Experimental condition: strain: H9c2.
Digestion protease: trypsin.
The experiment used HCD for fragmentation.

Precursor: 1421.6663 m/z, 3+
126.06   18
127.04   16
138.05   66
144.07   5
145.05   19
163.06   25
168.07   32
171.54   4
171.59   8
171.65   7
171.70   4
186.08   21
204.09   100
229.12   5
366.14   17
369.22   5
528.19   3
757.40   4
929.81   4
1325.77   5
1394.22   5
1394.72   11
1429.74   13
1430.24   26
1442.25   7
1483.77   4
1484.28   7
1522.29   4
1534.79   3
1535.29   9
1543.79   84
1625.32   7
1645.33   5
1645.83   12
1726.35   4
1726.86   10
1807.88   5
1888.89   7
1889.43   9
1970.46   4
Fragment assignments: no assignments
Peptide: no reliable match
Measured neutral mass: 4261.977 Da